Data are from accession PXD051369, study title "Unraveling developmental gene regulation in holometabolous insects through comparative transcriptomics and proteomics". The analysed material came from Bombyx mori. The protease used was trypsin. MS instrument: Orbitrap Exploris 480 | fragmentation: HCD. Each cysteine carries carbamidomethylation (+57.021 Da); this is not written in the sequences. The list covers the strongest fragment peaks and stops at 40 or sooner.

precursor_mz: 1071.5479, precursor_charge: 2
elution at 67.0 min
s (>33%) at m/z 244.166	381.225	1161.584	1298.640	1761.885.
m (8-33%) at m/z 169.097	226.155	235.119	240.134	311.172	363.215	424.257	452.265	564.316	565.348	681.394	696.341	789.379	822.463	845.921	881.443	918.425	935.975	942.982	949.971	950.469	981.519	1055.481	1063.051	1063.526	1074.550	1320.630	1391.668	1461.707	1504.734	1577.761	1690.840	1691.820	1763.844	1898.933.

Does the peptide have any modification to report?
None to report.

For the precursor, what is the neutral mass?
Take the m/z, subtract 1.00728, multiply what remains by 2, and you get 2141.081 Da.

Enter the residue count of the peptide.
19 residues.

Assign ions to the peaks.
244.17 → y2
381.23 → y3
452.27 → y4
565.35 → y5
822.46 → y7
1074.55 → y9
1161.58 → y10
1298.64 → y11
1461.71 → y12
942.98 → y16 2+
681.39 → b7
981.52 → b9
1320.63 → b12
1391.67 → b13
696.34 → b13 2+
1577.76 → b14
789.38 → b14 2+
1690.84 → b15
845.92 → b15 2+
1761.89 → b16
881.44 → b16 2+
1898.93 → b17
949.97 → b17 2+
226.16 → y2-H2O
363.22 → y3-H2O
169.10 → b2-H2O
240.13 → b3-H2O
235.12 → HP internal
311.17 → PVN internal
424.26 → PVNL internal
950.47 → b17 2+ iso1

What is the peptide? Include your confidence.
VSAPVNLYHSHDAWLAHPK, near certain

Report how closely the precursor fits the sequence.
+0.3 ppm, based on a calculated m/z of 1071.5476.

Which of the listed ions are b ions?
b7, b9, b12, b13, b14, b15, b16 and b17.

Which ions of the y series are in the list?
y2, y3, y4, y5, y7, y9, y10, y11, y12 and y16.

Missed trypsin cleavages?
No site was missed.